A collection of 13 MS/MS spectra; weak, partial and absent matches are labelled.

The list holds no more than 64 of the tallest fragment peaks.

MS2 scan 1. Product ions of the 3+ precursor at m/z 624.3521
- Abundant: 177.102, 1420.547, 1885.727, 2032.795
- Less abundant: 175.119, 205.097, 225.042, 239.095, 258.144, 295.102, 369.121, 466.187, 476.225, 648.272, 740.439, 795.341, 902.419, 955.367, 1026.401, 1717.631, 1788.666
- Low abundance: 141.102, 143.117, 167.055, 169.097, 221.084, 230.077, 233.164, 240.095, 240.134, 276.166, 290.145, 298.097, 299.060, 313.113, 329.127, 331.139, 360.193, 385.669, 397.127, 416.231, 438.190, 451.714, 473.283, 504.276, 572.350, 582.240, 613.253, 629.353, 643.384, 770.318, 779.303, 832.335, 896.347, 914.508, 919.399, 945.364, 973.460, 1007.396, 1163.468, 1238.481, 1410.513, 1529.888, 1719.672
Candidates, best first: {"NDIM(ox)LIKLSSPAVINAR": 0.90}
Precursor mass error: -0.1 ppm | Bonds covered: 7 of 16 | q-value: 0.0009 | Order not fixed by the main ion series: N1-D2, I3-L8, I14-A16
Peak labels:
y7	740.439
y1	175.119
y5	572.350
y6	643.384
y9	914.508
y4	473.283
b2	230.077

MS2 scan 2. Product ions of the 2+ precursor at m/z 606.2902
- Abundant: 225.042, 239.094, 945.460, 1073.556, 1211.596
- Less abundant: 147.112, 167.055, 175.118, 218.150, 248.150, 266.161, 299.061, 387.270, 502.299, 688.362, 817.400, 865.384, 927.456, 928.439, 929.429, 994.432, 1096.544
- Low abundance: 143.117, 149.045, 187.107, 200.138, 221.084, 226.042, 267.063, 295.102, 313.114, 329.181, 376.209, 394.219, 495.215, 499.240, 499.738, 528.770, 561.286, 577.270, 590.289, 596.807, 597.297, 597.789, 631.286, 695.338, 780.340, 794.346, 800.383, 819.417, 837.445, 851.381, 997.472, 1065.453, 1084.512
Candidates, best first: {"DVC(cam)K(me)NYAEAK": 0.40}
Peak labels:
b8	994.432
y2	218.150
y9	1096.544
b7	865.384
y1	147.112
b6	794.346
a2	187.107
b9	1065.453
y8	997.472
y6	695.338
y3-H2O	329.181
b5	631.286
y2-H2O	200.138
y8^2 isotope	499.738
y8^2	499.240
y7	837.445

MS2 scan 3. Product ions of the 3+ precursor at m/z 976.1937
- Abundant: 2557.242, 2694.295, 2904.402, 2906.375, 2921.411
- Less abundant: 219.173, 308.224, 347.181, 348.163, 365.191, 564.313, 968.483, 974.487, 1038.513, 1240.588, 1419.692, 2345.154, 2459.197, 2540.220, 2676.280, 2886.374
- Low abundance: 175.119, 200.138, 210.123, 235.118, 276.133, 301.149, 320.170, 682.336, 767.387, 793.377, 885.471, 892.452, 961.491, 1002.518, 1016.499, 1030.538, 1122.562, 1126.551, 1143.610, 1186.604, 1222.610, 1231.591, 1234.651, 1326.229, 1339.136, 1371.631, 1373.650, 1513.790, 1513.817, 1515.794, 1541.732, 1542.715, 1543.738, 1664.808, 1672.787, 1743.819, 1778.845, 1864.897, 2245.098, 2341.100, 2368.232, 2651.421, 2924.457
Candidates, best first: no confident match

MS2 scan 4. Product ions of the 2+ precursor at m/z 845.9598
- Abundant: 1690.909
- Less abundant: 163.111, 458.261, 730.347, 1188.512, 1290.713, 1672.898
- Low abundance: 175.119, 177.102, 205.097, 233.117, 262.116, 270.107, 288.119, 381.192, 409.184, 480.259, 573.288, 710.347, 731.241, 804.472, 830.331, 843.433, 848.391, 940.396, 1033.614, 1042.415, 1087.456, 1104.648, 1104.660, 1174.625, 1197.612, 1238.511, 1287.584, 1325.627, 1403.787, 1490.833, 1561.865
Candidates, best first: {"EASLGEASK(me)LQQFLR": 0.40}
Peak labels:
precursor	1690.909
y11	1290.713
y13	1490.833
y8	1033.614
y14	1561.865
y1	175.119
y9	1104.648
y12	1403.787
y6	804.472
b3-H2O	270.107
b3	288.119

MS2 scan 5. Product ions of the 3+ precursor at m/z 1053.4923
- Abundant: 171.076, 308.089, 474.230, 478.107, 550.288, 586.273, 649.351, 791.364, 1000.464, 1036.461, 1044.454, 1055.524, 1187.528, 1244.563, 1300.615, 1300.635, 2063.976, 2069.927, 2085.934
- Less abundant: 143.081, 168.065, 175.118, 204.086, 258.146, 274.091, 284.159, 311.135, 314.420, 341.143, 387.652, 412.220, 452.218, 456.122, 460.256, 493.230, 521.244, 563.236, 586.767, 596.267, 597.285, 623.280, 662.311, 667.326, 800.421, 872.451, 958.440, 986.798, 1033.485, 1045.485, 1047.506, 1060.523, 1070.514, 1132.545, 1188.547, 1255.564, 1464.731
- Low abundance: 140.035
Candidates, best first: {"SQHVNGGVM(ox)NGLEQSEEVGQGMPLVSEGDR with an M+2 precursor": 0.40, "SQHVNGGVMNGLEQSEEVGQGM(ox)PLVSEGDR with an M+2 precursor": 0.15, "SQHVNGGVM(ox)N(deam)GLEQSEEVGQGMPLVSEGDR with an M+1 precursor": 0.10}
Peak labels, assuming the first:
y11-NH3^2	586.273
y1	175.118
y8	872.451
y5	563.236
y10	1060.523
b6	623.280
y11	1188.547
y6	662.311
b4	452.218
y9-H2O^2	493.230

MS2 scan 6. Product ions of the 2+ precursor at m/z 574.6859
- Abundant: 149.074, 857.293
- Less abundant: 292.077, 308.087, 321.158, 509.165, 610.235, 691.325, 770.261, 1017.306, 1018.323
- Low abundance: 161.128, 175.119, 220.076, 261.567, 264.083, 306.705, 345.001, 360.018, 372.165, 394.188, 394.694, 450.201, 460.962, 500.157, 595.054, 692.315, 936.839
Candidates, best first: {"MC(cam)SC(cam)C(cam)EC(pam)K": 0.75}
Peak labels:
y6	857.293
y2	321.158
y5	770.261
y4	610.235
b2	292.077
y7^2	509.165
y3	450.201
a2	264.083
y7-H2O^2	500.157

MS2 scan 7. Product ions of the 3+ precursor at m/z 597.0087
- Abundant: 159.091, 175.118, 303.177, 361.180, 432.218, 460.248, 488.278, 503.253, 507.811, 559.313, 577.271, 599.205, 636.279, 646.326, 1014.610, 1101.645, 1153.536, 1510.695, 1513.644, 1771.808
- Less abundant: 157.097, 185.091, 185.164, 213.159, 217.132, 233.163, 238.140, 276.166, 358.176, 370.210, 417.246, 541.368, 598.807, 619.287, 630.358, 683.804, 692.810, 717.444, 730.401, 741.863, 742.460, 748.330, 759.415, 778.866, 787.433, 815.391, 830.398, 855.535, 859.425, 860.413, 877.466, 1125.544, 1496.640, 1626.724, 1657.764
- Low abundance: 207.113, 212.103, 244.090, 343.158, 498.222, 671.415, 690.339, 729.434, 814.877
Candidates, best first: no peptide assigned

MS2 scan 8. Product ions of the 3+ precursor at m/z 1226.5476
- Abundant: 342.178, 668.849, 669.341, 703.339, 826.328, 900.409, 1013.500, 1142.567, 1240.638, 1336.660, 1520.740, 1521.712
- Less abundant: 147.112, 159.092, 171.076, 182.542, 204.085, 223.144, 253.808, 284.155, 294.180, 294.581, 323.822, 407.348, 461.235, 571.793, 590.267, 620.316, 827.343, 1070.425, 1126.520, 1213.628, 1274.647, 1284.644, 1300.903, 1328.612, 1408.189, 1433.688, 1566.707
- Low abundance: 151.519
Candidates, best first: {"HSQTDQEPM(ox)C(cam)PVGMN(deam)KLWSGYSLLYFEGQEK with an M+1 precursor": 0.80, "HSQTDQEPM(ox)C(cam)PVGMNKLWSGYSLLYFEGQEK with an M+2 precursor": 0.05}
The 1 Da shift has two readings: isotope or deamidation.
Peak labels, assuming the first:
b7	826.328
y7	900.409
y8	1013.500
y13	1520.740
y4	461.235
y5	590.267
y10	1213.628
y12	1433.688
b9	1070.425
W immonium	159.092
y1	147.112

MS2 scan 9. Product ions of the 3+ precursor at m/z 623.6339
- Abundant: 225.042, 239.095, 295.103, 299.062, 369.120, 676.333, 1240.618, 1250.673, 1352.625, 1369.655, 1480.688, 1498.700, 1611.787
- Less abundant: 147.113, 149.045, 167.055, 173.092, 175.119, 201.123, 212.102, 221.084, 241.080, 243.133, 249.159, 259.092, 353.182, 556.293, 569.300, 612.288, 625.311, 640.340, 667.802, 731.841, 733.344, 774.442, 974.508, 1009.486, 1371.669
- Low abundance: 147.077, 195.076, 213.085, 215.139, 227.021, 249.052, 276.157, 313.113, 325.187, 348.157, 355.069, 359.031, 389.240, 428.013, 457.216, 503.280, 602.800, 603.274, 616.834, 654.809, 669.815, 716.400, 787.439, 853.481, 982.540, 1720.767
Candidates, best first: {"EQLEEEEEAK(me)HNLEK": 0.85}
Precursor mass error: -0.0 ppm | Bonds covered: 12 of 14 | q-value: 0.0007 | Order not fixed by the main ion series: E1-Q2, A9-K10
Peak labels:
y13	1611.787
y12	1498.700
y12-H2O	1480.688
y11	1369.655
y11-NH3	1352.625
y10	1240.618
y11-H2O^2	676.333
y9^2	556.293
b3-H2O	353.182
b2-NH3	241.080
y1	147.113
int EE	259.092
int LE	243.133
y5	640.340
y2	276.157
y8	982.540
y7	853.481
y4	503.280
y3	389.240
int LE-CO	215.139

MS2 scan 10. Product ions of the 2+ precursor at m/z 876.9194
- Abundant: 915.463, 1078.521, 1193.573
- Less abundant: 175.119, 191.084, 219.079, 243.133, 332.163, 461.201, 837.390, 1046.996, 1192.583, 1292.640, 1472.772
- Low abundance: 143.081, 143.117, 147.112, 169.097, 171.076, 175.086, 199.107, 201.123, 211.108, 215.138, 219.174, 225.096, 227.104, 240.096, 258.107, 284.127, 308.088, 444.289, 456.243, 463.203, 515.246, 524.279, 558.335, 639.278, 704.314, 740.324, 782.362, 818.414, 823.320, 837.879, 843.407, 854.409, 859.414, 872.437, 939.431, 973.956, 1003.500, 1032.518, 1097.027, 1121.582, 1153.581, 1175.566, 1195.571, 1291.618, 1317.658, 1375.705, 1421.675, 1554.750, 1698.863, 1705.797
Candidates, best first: {"SMLEVN(deam)YPMENGIVR": 0.95}
Precursor mass error: +1.1 ppm | Bonds covered: 10 of 14 | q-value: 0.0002 | Order not fixed by the main ion series: S1-M2, M9-E10, G12-V14
Peak labels:
y8	915.463
y10	1193.573
y9	1078.521
y11	1292.640
b2	219.079
b4	461.201
y1	175.119
b3	332.163
int LE	243.133
a2	191.084
y10-H2O	1175.566
y4	444.289
y12	1421.675
y5	558.335
int LE-CO	215.138
y7	818.414

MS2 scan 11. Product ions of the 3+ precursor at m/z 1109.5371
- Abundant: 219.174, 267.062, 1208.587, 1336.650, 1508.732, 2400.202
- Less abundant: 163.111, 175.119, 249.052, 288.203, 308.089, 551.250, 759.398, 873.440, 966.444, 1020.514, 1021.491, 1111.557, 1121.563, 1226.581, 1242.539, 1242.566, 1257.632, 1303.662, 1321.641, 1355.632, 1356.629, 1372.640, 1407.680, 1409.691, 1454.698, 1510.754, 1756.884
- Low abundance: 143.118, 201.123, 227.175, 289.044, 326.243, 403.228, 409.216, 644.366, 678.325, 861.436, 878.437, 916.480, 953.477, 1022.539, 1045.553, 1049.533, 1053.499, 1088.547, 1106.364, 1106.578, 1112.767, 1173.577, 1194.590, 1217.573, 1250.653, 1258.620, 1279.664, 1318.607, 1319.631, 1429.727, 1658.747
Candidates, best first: {"DLYM(ox)KN(deam)GQGFALVYSITAQSTFNDLQDLR with an M+1 precursor": 0.85}
Bonds covered: 15 of 28 | Order not fixed by the main ion series: D1-A11, Y14-I16, L25-Q26
Peak labels:
y10	1208.587
y13	1508.732
y11	1336.650
y2	288.203
y9	1121.563
y7	873.440
b11	1242.539
y12	1407.680
y1	175.119
b13	1454.698
y8	1020.514
y24-NH3^2	1321.641
b12 isotope	1356.629
b12	1355.632
y6	759.398
y11-NH3	1319.631
a2	201.123
y5	644.366
b12^2	678.325
y3	403.228

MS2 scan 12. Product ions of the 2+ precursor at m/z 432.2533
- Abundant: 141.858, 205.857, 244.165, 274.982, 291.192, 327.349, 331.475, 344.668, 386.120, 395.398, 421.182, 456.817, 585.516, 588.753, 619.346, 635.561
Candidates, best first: no confident match

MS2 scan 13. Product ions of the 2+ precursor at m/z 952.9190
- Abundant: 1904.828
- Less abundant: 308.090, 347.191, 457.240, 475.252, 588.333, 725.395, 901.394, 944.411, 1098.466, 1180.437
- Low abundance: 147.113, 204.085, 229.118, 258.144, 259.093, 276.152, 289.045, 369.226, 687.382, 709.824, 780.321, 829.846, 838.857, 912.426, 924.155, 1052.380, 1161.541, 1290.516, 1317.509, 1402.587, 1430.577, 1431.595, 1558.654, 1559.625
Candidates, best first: {"VEEEEERC(triox)QHLQAEK": 0.90}
Precursor mass error: +0.9 ppm | Bonds covered: 10 of 14 | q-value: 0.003 | Order not fixed by the main ion series: V1-E2, E5-R7
Peak labels:
precursor	1904.828
precursor-NH3^2	944.411
y6	725.395
y3	347.191
y5	588.333
y4	475.252
b7	901.394
b9	1180.437
y4-H2O	457.240
y13^2	838.857
b12	1558.654
b11	1430.577
y1	147.113
y2-H2O	258.144
a11	1402.587
b10	1317.509
b8	1052.380
b2	229.118
y2	276.152
int EE	259.093
y13-H2O^2	829.846
y11^2	709.824

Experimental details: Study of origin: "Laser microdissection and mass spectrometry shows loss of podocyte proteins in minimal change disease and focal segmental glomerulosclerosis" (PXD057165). The sample analysed here came from Homo sapiens. The digestion used trypsin. The instrument was Q Exactive.